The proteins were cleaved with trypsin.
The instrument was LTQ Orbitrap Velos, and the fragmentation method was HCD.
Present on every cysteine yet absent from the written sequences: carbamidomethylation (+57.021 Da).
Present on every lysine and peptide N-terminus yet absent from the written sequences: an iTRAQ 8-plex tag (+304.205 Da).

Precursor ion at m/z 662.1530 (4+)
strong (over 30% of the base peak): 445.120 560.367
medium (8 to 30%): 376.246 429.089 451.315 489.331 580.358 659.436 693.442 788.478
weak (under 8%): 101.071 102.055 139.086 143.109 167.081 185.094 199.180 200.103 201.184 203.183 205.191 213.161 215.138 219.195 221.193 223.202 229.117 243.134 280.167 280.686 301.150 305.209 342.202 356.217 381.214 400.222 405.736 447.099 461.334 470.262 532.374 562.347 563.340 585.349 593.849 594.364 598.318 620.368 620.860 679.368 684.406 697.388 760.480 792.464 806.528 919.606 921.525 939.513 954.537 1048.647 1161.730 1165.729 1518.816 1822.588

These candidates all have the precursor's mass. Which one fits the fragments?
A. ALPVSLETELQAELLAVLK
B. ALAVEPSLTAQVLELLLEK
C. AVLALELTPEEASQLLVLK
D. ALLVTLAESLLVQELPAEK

B - ALAVEPSLTAQVLELLLEK.

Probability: 99%
Interpreted peaks: 451.315 y1, 580.358 y2, 693.442 y3, 806.528 y4, 919.606 y5, 1048.647 y6, 1161.730 y7, 376.246 b1, 489.331 b2, 560.367 b3, 659.436 b4, 788.478 b5, 562.347 y2-H2O, 461.334 a2, 532.374 a3, 760.480 a5, 167.081 int. PS-H2O, 185.094 int. PS, 200.103 int. AQ, 213.161 int. VL, 215.138 int. LT, 229.117 int. VE, 243.134 int. LE, 301.150 int. TAQ, 342.202 int. VLE, 356.217 int. LEL, 400.222 int. TAQV, 470.262 int. QVLE, 598.318 int. PSLTAQ, 101.071 immonium Q, 102.055 immonium E, 305.209 intact tag